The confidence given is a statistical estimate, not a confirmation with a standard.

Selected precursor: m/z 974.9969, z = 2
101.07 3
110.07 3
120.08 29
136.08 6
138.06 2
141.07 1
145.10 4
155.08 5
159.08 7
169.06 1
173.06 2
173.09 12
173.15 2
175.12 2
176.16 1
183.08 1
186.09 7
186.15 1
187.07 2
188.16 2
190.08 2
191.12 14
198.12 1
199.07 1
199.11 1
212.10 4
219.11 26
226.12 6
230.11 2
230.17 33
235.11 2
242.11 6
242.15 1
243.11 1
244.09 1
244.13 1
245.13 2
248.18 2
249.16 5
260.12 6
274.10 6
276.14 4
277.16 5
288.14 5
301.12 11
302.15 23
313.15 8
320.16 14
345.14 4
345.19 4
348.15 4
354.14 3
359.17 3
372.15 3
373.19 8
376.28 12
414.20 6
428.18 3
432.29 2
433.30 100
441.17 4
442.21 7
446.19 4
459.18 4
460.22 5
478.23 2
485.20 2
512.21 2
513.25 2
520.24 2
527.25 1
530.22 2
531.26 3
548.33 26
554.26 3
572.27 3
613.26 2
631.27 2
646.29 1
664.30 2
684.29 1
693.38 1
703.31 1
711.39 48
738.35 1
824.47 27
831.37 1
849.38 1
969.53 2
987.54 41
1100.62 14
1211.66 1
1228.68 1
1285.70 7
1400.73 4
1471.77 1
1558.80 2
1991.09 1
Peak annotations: 376.28 (y1 +K[TMT6plex]), 433.30 (y2 +G), 548.33 (y3 +D), 711.39 (y4 +Y), 824.47 (y5 +I), 987.54 (y6 +Y), 1100.62 (y7 +I), 1228.68 (y8 +Q), 1285.70 (y9 +G), 1400.73 (y10 +D), 1471.77 (y11 +A), 1558.80 (y12 +S), 219.11 (b2 +FA), 320.16 (b3 +T), 478.23 (b5 +AS), 664.30 (b7 +AD), 849.38 (b9 +GQ), 693.38 (y4-18), 969.53 (y6-18), 1211.66 (y8-17), 302.15 (b3-18), 373.19 (b4-18), 460.22 (b5-18), 531.26 (b6-18), 646.29 (b7-18), 703.31 (b8-18), 831.37 (b9-18), 191.12 (a2), 141.07 (internal AS-18), 145.10 (internal AT-28), 155.08 (internal AT-18), 159.08 (internal AS), 173.06 (internal DG), 173.09 (internal AT), 186.09 (internal GQ), 187.07 (internal AD), 212.10 (internal ASA-18), 226.12 (internal ATA-18), 230.11 (internal ASA), 242.11 (internal TAS-18), 242.15 (internal QI), 244.09 (internal ADG), 244.13 (internal ATA), 249.16 (internal IY-28), 260.12 (internal TAS), 274.10 (internal SAD), 277.16 (internal IY), 301.12 (internal DGQ), 345.14 (internal ASAD), 372.15 (internal ADGQ), 414.20 (internal DGQI), 101.07 (immonium Q), 120.08 (immonium F), 136.08 (immonium Y), 230.17 (whole tag)
Peptide call: FATASADGQIYIYDGK[TMT6plex] - 99%
Chemical formula: C86[13C]4H134N19[15N]O28
Calculated mass: 1947.9781 Da
Explained intensity: 84%
Backbone bonds with an ion: 14 of 15
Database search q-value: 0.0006
From protein: WD repeat-containing protein 1 (WDR1, O75083)
Protein's organism: Homo sapiens

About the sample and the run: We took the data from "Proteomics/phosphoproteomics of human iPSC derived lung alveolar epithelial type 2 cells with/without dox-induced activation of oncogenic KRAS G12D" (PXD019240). This one is from Homo sapiens. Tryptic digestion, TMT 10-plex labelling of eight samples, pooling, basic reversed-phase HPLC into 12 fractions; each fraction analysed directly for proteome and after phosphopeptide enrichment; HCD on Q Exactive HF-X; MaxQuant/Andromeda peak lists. The sample: strain: iPSC line with NKX2-1 GFP and SFTPC tdTomato reporters; material: iPSC-derived alveolar epithelial type 2 cells; genotype: doxycycline-inducible KRAS G12D in AAVS1; extract: whole proteome; tmt mix: doxycycline vs vehicle. The digest was prepared with trypsin. Recorded on Q Exactive HF-X. Multiply charged fragments may be listed at their singly charged m/z, since the data were charge-deconvoluted.